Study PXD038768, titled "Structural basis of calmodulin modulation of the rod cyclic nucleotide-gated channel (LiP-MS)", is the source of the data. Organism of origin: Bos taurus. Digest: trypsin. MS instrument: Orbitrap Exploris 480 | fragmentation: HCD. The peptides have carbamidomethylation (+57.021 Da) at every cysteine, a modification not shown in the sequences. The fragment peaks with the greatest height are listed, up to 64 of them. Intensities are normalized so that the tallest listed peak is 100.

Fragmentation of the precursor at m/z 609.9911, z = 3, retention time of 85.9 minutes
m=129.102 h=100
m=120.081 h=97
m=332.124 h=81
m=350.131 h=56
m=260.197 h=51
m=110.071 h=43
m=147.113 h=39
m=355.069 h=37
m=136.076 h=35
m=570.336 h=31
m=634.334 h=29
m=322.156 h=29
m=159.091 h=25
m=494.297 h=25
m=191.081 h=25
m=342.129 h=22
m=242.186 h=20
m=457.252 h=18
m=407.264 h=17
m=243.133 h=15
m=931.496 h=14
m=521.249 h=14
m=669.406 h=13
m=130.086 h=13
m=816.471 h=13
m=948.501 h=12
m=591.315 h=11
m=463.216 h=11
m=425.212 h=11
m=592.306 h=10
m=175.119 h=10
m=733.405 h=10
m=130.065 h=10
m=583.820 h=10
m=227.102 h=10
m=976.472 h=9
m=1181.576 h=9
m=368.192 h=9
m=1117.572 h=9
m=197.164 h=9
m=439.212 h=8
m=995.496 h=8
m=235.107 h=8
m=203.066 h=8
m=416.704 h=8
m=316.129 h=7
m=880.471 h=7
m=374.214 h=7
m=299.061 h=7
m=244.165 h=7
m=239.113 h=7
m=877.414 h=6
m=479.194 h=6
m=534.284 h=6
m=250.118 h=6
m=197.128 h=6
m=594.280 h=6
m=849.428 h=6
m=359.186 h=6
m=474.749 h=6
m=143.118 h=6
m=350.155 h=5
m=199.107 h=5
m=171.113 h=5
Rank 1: KINYKWDFVIM(ox)QAR (prob. 0.99)
PTMs: oxidation on M11
Elemental formula: C85H130N22O21S
Share of listed intensity explained: 33%
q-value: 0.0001
From protein: Regulator of G-protein signaling 9 (RGS9, O46469)
What each peak is: 120.081 -> imm(F), 136.076 -> imm(Y), 570.336 -> y5-CH4SO, 634.334 -> y5, 159.091 -> imm(W), 242.186 -> b2, 457.252 -> y4-CH4SO, 931.496 -> y8-CH4SO, 521.249 -> y4, 669.406 -> y6-CH4SO, 816.471 -> y7-CH4SO, 948.501 -> b7, 175.119 -> y1, 733.405 -> y6, 1181.576 -> y9, 1117.572 -> y9-CH4SO, 995.496 -> y8, 880.471 -> y7, 374.214 -> y3, 474.749 -> b7++